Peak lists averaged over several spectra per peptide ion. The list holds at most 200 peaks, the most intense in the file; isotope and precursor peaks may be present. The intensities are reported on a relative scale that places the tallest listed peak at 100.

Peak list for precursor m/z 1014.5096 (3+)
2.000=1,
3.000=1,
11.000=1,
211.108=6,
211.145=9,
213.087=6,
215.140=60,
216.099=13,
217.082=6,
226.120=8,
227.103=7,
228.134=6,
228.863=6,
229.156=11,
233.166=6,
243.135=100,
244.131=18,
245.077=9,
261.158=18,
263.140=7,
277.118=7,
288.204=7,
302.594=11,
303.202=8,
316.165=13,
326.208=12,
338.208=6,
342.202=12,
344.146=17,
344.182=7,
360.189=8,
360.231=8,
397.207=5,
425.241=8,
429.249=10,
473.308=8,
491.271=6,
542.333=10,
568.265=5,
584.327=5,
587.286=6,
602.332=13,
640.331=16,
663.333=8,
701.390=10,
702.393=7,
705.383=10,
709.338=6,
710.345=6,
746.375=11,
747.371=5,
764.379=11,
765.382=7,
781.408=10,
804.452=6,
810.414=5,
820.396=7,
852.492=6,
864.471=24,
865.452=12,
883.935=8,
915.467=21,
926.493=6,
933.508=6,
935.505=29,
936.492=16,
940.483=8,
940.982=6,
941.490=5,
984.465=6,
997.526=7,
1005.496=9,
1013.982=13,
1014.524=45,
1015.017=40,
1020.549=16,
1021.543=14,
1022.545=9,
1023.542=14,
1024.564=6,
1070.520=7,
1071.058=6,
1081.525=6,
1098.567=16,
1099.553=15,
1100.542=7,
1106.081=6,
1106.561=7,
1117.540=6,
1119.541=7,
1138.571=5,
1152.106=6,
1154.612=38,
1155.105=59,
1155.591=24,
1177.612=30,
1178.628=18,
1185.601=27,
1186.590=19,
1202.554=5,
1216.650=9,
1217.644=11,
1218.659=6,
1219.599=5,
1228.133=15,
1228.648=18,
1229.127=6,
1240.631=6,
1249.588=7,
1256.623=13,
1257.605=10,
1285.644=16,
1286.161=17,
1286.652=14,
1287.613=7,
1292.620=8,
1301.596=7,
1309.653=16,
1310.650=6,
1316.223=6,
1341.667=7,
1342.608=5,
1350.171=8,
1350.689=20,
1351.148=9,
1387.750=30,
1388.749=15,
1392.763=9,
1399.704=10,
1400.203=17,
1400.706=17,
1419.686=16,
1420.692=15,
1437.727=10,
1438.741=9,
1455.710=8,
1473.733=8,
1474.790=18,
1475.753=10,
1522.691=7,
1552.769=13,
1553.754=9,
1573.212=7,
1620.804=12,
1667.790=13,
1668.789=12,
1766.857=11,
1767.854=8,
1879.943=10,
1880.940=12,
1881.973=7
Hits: {"IEVEDFPAF[+0.9840]ILVDDKGNDFFQQIVNK": "almost certain, 99%"}
Mods: deamidation on F9
Protein's organism: Escherichia coli
Ion assignments: a2 215.140; b2 243.135; y2-NH3 244.131; y2 261.158; internal-FPA 316.165; b3 342.202; internal-VED 344.146; y3 360.231; y4 473.308; b5-H2O 568.265; y5-NH3 584.327; y15²⁺ 883.935; y16²⁺ 940.483; y16²⁺ M+1 940.982; y16²⁺ M+2 941.490; y8 1023.542; y18²⁺ 1071.058; y19²⁺ 1106.561; y9 1138.571; y21-H2O²⁺ 1219.599; b11-H2O 1257.605; y11-NH3 1292.620; y11 1309.653; y11 M+1 1310.650; b23²⁺ 1341.667; y23²⁺ 1350.689; y12-H2O 1419.686; y12-H2O M+1 1420.692; y12 1437.727; y12 M+1 1438.741; y25-H2O²⁺ 1455.710; y13 1552.769; y13 M+1 1553.754; y14 1667.790; y14 M+1 1668.789; y15 1766.857; y15 M+1 1767.854; y16 1879.943; y16 M+1 1880.940; y16 M+2 1881.973

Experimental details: Organism of origin: Escherichia coli. MS2 fragmentation method: HCD.